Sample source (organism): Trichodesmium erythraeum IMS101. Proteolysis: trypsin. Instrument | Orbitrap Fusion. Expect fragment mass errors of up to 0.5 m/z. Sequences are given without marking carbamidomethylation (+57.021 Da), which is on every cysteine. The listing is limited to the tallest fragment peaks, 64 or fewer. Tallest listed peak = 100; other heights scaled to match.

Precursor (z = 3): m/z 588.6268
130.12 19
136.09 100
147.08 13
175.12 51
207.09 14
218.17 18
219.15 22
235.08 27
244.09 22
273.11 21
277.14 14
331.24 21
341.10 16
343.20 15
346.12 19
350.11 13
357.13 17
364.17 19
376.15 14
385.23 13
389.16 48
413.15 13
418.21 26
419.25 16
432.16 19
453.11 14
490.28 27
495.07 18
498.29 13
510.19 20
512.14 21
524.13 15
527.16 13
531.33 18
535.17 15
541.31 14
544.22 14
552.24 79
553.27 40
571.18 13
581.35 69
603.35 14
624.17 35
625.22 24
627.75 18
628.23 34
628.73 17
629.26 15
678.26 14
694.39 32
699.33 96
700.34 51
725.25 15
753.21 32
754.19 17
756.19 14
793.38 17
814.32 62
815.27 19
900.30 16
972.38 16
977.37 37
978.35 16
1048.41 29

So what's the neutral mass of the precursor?
1762.859 Da; that is (m/z − 1.00728) times 3.

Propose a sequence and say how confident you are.
FVQDLLAYDFYVDR, very strong, 99%

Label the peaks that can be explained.
136.09 immonium Y, 175.12 y1, 219.15 a2, 273.11 y2-NH3, 357.13 b3-H2O, 385.23 b7-H2O++, 389.16 y3, 490.28 b4, 535.17 y4-NH3, 552.24 y4, 581.35 y9++, 603.35 b5, 699.33 y5, 700.34 y5 13C, 814.32 y6, 815.27 y6 13C, 977.37 y7, 978.35 y7 13C, 1048.41 y8

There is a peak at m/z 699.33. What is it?
You are looking at y5 at m/z 699.33, which corresponds to the last 5 residues (FYVDR), charge 1+.

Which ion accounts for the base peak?
The ion immonium Y accounts for m/z 136.09: the immonium ion of tyrosine.